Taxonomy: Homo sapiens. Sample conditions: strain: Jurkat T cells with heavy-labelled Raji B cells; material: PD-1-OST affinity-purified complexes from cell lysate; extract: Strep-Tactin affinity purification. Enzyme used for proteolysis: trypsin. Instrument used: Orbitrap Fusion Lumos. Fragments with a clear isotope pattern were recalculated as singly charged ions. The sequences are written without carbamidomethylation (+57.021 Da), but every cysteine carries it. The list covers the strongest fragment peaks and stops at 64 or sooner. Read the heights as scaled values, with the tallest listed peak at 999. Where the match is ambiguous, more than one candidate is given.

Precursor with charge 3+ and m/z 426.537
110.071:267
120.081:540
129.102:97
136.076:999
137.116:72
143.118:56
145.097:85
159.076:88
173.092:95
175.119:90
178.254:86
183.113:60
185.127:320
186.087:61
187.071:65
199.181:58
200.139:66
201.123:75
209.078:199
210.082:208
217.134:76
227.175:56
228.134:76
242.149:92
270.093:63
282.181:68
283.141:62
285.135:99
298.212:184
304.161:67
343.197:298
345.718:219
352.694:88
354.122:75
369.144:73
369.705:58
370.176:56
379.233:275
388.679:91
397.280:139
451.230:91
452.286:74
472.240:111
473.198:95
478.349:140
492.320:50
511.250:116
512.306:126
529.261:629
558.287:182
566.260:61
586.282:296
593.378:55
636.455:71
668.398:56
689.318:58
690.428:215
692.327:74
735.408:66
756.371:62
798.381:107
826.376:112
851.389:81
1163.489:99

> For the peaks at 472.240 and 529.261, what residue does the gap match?
The observed gap, 57.021, agrees with the residue mass of glycine (G), 57.021.

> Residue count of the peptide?
Residues: 11.

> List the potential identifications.
1. FHMGLYGETGR[Label:13C(6)15N(4)] (near certain, 99%)

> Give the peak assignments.
immonium H (110.071) | immonium F (120.081) | immonium Y (136.076) | int. TG (159.076) | y1 (185.127) | int. GE (187.071) | y2 (242.149) | b2 (285.135) | y3 (343.197) | y4 (472.240) | b4 (473.198) | y5-H2O (511.250) | y5 (529.261) | a5 (558.287) | b5 (586.282) | y6 (692.327)